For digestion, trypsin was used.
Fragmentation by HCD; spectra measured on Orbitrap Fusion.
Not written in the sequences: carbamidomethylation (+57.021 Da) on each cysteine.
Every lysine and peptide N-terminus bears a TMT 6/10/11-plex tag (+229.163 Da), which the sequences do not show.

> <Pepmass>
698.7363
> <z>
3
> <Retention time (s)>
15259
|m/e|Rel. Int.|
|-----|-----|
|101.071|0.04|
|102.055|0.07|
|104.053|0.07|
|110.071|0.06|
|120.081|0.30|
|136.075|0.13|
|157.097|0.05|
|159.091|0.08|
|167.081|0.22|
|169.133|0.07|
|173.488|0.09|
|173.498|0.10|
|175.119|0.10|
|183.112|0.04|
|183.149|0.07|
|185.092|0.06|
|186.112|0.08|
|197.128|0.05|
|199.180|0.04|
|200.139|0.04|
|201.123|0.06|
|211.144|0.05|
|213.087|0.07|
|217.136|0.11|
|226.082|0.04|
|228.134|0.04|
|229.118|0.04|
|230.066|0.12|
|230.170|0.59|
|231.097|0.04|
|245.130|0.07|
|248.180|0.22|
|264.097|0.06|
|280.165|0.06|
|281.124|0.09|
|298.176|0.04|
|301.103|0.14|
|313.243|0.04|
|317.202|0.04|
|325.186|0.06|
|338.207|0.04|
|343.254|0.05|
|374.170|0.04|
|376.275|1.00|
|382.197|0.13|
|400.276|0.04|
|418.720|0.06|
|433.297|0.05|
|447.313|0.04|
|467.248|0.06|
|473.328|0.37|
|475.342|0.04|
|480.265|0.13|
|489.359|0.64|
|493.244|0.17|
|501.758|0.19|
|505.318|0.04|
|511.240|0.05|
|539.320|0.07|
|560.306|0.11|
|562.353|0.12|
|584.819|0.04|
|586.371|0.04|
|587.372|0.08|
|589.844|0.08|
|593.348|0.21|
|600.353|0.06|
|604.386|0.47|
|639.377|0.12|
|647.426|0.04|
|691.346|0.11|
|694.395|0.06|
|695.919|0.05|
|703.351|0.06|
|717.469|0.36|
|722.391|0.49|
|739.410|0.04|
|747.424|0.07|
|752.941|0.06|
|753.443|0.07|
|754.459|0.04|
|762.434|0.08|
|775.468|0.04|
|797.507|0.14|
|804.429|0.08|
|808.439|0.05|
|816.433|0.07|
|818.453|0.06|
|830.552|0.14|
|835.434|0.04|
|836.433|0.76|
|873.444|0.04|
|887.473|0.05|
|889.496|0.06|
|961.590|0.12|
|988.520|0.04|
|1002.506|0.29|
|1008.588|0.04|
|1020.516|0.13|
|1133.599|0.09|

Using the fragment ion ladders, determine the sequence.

The precursor appears at m/z 698.7363 with charge 3+; its neutral mass is 2093.187 Da.

y series, read from the C-terminus, starting from water plus a proton (19.018):
y1 376.275: +357.257 = K(+229.16)
y2 489.359: +113.084 = L/I
y3 604.386: +115.027 = D
y4 717.469: +113.083 = L/I
y5 830.552: +113.083 = L/I
y6 961.590: +131.038 = M
MH+ minus the last y ion: 1132.60 = a gap of unknown composition

The b ions, taken from the N-terminus, build up from a proton (1.007):
b1 317.202: +316.195 = S with the terminal +229.16
b2 480.265: +163.063 = Y
b3 593.348: +113.083 = L/I
b4 722.391: +129.043 = E
b5 836.433: +114.042 = N
b7 1020.516: +184.083 = a gap that fits P + S (order open)
b8 1133.599: +113.083 = L/I

The steps fix SYLEN[184.083 Da]LMLLDLK, where a mass stands for residues that they leave open. Any L could be I.

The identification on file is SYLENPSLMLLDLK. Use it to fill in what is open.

Gap 184.083 -> PS (184.085)
Its calculated mass is 2093.185 Da, and the precursor gives 2093.187.

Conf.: near certain, 99%
Fragment assignments: y1 = 376.275, y2 = 489.359, y3 = 604.386, y4 = 717.469, y5 = 830.552, y6 = 961.590, y13^2 = 889.496, b1 = 317.202, b2 = 480.265, b3 = 593.348, b4 = 722.391, b5 = 836.433, b7 = 1020.516, b8 = 1133.599, y3-18 = 586.371, b7-18 = 1002.506, a4 = 694.395, a5 = 808.439, int. PS-28 = 157.097, int. PS-18 = 167.081, int. SL-18 = 183.112, int. PS = 185.092, int. SL = 201.123, int. LM-28 = 217.136, int. LD = 229.118, int. LM = 245.130, int. PSL-18 = 280.165, int. PSL = 298.176, Imm-E = 102.055, Imm-M = 104.053, Imm-Y = 136.075, whole tag = 230.170